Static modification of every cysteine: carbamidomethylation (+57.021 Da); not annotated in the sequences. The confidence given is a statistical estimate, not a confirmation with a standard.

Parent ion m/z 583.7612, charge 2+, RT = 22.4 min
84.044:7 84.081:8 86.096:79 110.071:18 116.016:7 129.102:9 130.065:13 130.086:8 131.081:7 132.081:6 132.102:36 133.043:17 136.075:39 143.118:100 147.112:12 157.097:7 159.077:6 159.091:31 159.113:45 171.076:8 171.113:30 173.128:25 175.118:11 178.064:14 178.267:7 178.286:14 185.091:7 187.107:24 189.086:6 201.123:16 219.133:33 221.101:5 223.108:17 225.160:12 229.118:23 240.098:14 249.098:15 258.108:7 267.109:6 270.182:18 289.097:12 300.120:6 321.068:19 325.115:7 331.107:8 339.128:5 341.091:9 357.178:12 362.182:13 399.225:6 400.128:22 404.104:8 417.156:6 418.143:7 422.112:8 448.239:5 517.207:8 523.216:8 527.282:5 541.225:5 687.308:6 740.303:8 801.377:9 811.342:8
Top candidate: GIVEQCCTSI
P(correct): 0.99
Elemental formula: C46H79N13O18S2 | Calculated mass: 1165.5107 Da | Precursor error: -2.5 ppm | Explained intensity: 38% | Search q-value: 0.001 | Protein's organism: Homo sapiens | Measured neutral mass: 1165.508 Da | Termini: one end was not made by the enzyme | Residues whose order the peaks leave open: G1-I2, C7-T8
Fragment annotation:
84.044,Imm-E-H2O
86.096,Imm-L/I
132.102,y1
133.043,Imm-C(cam)
143.118,a2
171.113,b2
201.123,y2-H2O
219.133,y2
270.182,b3
357.178,int(VEQ)
399.225,b4
517.207,int(VEQC)
527.282,b5
687.308,b6

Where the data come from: The sample was taken from Homo sapiens. Conditions of this sample: material: conditioned medium; strain: leader subpopulation. For digestion, trypsin was used. MS instrument: Thermo Orbitrap Fusion Lumos Tribrid | fragmentation: HCD.